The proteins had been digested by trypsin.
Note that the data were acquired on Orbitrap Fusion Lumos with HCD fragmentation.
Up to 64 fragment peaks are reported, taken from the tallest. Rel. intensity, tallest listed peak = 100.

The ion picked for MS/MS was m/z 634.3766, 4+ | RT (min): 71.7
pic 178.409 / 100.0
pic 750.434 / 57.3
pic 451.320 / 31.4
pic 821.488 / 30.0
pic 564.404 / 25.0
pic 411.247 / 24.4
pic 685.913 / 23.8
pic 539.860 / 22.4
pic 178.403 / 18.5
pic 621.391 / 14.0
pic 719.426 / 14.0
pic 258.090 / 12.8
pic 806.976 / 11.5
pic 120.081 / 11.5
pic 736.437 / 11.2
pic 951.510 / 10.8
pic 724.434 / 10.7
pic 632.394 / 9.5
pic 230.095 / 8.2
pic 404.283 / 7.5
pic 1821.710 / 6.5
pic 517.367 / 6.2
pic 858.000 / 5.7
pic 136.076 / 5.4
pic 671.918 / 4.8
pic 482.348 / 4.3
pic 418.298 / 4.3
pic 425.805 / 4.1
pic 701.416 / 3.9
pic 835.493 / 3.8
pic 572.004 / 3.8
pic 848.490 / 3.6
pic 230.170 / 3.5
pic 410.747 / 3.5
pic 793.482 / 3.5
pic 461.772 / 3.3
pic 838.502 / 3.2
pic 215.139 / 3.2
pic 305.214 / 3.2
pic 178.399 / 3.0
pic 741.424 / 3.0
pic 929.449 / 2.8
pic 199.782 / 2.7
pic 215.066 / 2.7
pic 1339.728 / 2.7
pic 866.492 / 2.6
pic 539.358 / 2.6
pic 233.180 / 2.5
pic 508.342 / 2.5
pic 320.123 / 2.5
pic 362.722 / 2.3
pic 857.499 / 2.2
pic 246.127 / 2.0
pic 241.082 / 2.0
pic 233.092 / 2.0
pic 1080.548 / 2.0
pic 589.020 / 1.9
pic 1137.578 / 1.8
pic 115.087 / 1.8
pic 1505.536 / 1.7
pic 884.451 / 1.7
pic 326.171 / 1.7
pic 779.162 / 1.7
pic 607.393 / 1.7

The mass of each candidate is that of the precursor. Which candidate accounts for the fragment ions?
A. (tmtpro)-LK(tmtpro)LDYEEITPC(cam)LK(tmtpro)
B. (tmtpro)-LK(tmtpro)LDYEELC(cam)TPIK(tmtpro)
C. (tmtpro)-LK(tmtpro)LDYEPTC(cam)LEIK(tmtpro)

A, i.e. (tmtpro)-LK(tmtpro)LDYEEITPC(cam)LK(tmtpro). Matches among the b and y ions: 16 for A, 11 for B and 8 for C.

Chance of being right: 99%
Interpreted peaks: 451.320 = y1+; 564.404 = y2+; 724.434 = y3+; 362.722 = y3++; 821.488 = y4+; 411.247 = y4++; 461.772 = y5++; 418.298 = b1+; 425.805 = b2++; 482.348 = b3++; 539.860 = b4++; 621.391 = b5++; 685.913 = b6++; 750.434 = b7++; 806.976 = b8++; 857.499 = b9++; 741.424 = b7-H2O++; 848.490 = b9-H2O++; 215.139 = internal IT; 230.095 = internal PC(cam)-CO; 258.090 = internal PC(cam); 136.076 = immonium Y; 305.214 = cleaved tag